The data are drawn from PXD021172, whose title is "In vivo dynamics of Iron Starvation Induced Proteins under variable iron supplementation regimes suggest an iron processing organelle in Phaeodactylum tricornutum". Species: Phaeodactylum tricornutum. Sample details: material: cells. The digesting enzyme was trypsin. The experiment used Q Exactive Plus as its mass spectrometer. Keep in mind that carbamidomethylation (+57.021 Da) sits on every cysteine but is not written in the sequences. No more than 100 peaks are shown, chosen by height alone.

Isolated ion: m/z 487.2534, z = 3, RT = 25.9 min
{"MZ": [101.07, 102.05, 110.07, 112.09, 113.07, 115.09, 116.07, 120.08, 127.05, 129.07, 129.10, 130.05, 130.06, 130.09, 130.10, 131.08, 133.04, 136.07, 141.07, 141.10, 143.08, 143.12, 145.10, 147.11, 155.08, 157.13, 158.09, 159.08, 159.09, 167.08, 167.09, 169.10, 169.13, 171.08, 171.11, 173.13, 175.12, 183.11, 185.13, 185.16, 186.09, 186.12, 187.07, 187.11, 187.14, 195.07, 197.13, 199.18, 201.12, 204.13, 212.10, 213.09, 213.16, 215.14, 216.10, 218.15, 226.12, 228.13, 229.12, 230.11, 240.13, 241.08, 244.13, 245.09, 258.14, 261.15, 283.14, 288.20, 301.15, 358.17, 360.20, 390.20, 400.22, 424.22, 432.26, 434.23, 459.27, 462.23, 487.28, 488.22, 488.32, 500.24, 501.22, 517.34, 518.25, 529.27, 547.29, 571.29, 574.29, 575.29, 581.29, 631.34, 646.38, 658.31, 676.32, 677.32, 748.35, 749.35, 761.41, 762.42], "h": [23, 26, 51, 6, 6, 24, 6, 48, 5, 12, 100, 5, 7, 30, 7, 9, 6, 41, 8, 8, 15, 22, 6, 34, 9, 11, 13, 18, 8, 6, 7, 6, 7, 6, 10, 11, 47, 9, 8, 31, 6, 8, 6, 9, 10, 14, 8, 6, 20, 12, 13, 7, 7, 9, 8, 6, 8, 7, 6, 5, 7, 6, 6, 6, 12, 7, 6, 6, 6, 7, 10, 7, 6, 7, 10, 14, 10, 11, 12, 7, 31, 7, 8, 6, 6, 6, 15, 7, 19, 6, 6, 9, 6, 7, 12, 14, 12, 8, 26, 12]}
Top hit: AASAVQALASQSNNK [99%]
Calculated mass: 1458.7427 Da
Precursor mass error: -2.9 ppm
Matched intensity: 27%
Organism: Phaeodactylum tricornutum
Precursor neutral mass: 1458.738 Da
Residues whose order the peaks leave open: Q6-L8, S10-Q11, S12-N13
Fragment matches: 101.07 imm. Q; 115.09 a2; 129.10 y1-H2O; 130.09 y1-NH3; 131.08 y2++; 143.08 b2; 147.11 y1; 212.10 b3-H2O; 230.11 b3; 244.13 y2-NH3; 261.15 y2; 283.14 b4-H2O; 301.15 b4; 358.17 y3-NH3; 400.22 b5; 462.23 y4; 581.29 b7-H2O; 677.32 y6; 748.35 y7; 749.35 y7 isotope